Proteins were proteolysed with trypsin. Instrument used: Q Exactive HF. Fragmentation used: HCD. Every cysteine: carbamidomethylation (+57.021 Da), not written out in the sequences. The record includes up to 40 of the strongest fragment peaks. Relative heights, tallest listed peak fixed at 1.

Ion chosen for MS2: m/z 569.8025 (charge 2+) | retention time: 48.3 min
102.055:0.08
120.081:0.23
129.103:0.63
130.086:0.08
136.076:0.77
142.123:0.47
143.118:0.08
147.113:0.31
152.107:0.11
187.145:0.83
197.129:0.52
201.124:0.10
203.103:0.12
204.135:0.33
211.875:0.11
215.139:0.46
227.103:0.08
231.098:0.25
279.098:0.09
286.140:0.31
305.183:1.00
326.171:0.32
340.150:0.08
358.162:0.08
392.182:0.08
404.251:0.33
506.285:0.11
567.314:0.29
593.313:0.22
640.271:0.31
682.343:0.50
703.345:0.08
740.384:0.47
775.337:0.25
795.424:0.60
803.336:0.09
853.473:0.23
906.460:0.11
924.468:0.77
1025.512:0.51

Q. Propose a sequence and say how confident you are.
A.
1) ITEIDYVTGK, 0.99

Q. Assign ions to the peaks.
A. 102.055 [Imm-E], 129.103 [y1-H2O], 130.086 [y1-NH3], 136.076 [Imm-Y], 147.113 [y1], 187.145 [a2], 197.129 [b2-H2O], 201.124 [int VT], 203.103 [int TE-CO], 204.135 [y2], 215.139 [b2], 231.098 [int TE], 279.098 [int DY], 305.183 [y3], 326.171 [b3-H2O], 340.150 [int EID-H2O], 358.162 [int EID], 392.182 [int IDY], 404.251 [y4], 567.314 [y5], 682.343 [y6], 795.424 [y7], 906.460 [y8-H2O], 924.468 [y8], 1025.512 [y9]

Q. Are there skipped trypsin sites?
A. No site was missed.

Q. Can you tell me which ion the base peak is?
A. mz=305.183; ion=y3; description=the last 3 residues (TGK), charge 1+

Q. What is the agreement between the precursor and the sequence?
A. Referenced to the computed m/z of 569.8032, the error is -1.1 ppm.